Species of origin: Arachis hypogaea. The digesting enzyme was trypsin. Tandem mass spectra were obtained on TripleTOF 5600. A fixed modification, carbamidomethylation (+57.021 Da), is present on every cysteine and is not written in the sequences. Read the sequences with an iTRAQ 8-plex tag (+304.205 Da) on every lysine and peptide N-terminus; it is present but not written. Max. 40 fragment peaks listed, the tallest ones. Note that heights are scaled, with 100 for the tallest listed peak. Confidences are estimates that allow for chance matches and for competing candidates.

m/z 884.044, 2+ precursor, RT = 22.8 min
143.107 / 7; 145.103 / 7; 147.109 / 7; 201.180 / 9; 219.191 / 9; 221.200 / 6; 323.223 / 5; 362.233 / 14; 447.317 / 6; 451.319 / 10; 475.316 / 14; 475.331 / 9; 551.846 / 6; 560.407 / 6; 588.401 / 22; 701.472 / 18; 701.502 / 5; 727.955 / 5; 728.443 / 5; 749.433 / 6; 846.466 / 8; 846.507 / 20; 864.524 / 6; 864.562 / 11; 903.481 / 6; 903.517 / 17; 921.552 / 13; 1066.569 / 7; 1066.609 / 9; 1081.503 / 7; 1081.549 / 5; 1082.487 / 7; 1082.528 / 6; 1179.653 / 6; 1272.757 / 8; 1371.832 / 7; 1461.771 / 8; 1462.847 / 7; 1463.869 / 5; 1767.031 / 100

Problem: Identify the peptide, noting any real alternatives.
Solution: GILLYGPPGSGK, probability 99%

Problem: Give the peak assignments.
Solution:
- b1, 362.233
- a2, 447.317
- y1, 451.319
- b2, 475.316
- a3, 560.407
- b3, 588.401
- y5, 749.433
- y6, 846.507
- b5, 864.562
- y7, 903.517
- y8, 1066.569
- y9, 1179.653

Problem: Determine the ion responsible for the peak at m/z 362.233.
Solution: m/z 362.233: b1, the first residue (G), charge 1+.